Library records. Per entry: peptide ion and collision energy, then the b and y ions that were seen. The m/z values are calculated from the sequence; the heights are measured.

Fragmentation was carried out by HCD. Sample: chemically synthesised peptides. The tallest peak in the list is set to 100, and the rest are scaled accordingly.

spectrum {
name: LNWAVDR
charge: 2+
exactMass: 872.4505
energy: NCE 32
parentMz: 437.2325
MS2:
175.119 [37] <y1>;
228.134 [28] <b2>;
290.146 [10] <y2>;
323.669 [1] <y5++>;
389.214 [39] <y3>;
414.214 [3] <b3>;
460.251 [69] <y4>;
646.331 [100] <y5>;
760.374 [38] <y6>
}

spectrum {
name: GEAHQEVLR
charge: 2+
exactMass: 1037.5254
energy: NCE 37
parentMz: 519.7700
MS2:
175.119 [100] <y1>;
187.071 [32] <b2>;
288.203 [17] <y2>;
387.271 [16] <y3>;
391.219 [66] <y6++>;
395.167 [14] <b4>;
426.738 [22] <y7++>;
516.314 [40] <y4>;
644.373 [86] <y5>;
781.432 [29] <y6>;
852.469 [14] <y7>
}

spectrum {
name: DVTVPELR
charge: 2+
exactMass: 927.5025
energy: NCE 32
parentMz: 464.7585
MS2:
175.119 [8] <y1>;
215.103 [24] <b2>;
257.653 [13] <y4++>;
288.203 [26] <y2>;
307.187 [1] <y5++>;
316.150 [14] <b3>;
415.219 [1] <b4>;
417.246 [2] <y3>;
514.298 [100] <y4>;
613.367 [18] <y5>;
714.414 [79] <y6>
}

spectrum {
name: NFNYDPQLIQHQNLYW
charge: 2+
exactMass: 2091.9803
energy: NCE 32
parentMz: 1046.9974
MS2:
205.097 [20] <y1>;
262.119 [100] <b2>;
368.160 [31] <y2>;
376.162 [49] <b3>;
481.245 [1] <y3>;
539.225 [15] <b4>;
654.252 [10] <b5>;
720.375 [2] <y11++>;
723.346 [2] <y5>;
749.857 [1] <b12++>;
751.305 [1] <b6>;
806.879 [2] <b13++>;
860.405 [21] <y6>;
863.421 [1] <b14++>;
879.363 [3] <b7>;
988.464 [5] <y7>;
992.447 [4] <b8>;
1101.548 [7] <y8>;
1105.531 [3] <b9>;
1214.632 [4] <y9>;
1342.690 [1] <y10>;
1370.649 [1] <b11>;
1439.743 [28] <y11>;
1498.707 [1] <b12>;
1554.770 [6] <y12>;
1612.750 [3] <b13>;
1717.833 [2] <y13>;
1725.834 [2] <b14>;
1831.876 [1] <y14>
}

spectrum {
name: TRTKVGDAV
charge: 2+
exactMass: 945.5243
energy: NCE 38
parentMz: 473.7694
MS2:
118.086 [54] <y1>;
189.123 [60] <y2>;
293.687 [32] <b5++>;
359.204 [15] <b3>;
379.711 [49] <b7++>;
415.230 [27] <b8++>;
487.299 [50] <b4>;
586.367 [36] <b5>;
643.389 [66] <b6>;
758.416 [100] <b7>;
829.453 [21] <b8>
}

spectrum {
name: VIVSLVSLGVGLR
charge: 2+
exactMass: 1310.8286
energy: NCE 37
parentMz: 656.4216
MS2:
175.119 [20] <y1>;
213.160 [100] <b2>;
288.203 [4] <y2>;
312.228 [12] <b3>;
345.224 [12] <y3>;
399.260 [18] <b4>;
444.293 [6] <y4>;
501.314 [37] <y5>;
512.344 [4] <b5>;
614.398 [19] <y6>;
698.445 [1] <b7>;
701.430 [91] <y7>;
800.499 [92] <y8>;
913.583 [32] <y9>;
1000.615 [100] <y10>;
1099.683 [81] <y11>;
1212.767 [2] <y12>
}

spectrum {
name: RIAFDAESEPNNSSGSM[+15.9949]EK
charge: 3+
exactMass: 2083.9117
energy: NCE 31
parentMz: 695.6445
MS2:
147.113 [3] <y1>;
212.099 [19] <y3++>;
270.192 [2] <b2>;
276.155 [4] <y2>;
302.166 [1] <b5++>;
337.685 [5] <b6++>;
341.230 [5] <b3>;
402.206 [4] <b7++>;
423.191 [4] <y3>;
445.722 [3] <b8++>;
488.298 [8] <b4>;
510.223 [7] <y4>;
533.727 [93] <y10++>;
567.244 [15] <y5>;
603.325 [46] <b5>;
654.276 [30] <y6>;
674.362 [37] <b6>;
716.329 [2] <b13++>;
741.308 [25] <y7>;
803.405 [53] <b7>;
855.351 [21] <y8>;
890.437 [27] <b8>;
905.389 [4] <b17++>;
969.394 [15] <y9>;
1019.479 [100] <b9>;
1066.447 [47] <y10>;
1230.575 [4] <b11>;
1282.522 [1] <y12>
}

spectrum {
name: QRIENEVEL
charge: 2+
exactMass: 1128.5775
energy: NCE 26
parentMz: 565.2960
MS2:
132.102 [14] <y1>;
261.145 [14] <y2>;
285.167 [2] <b2>;
321.172 [2] <b5++>;
360.213 [3] <y3>;
385.693 [35] <b6++>;
398.251 [2] <b3>;
435.227 [12] <b7++>;
499.749 [12] <b8++>;
527.294 [6] <b4>;
641.337 [8] <b5>;
770.379 [85] <b6>;
869.448 [100] <b7>;
998.490 [38] <b8>
}

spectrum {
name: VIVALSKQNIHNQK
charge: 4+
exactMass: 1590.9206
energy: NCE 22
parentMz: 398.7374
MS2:
147.113 [1] <y1>;
213.160 [16] <b2>;
263.640 [1] <y4++>;
275.171 [1] <y2>;
312.228 [1] <b3>;
320.182 [1] <y5++>;
366.200 [1] <y9+++>;
377.204 [1] <y6++>;
383.265 [1] <b4>;
389.214 [2] <y3>;
403.895 [6] <y10+++>;
427.574 [15] <y11+++>;
441.233 [1] <y7++>;
460.597 [100] <y12+++>;
498.291 [34] <y13+++>;
505.281 [3] <y8++>;
526.273 [4] <y4>;
548.797 [16] <y9++>;
605.339 [35] <y10++>;
639.357 [1] <y5>;
640.857 [63] <y11++>;
690.391 [9] <y12++>;
753.400 [1] <y6>;
881.459 [1] <y7>;
1096.586 [1] <y9>
}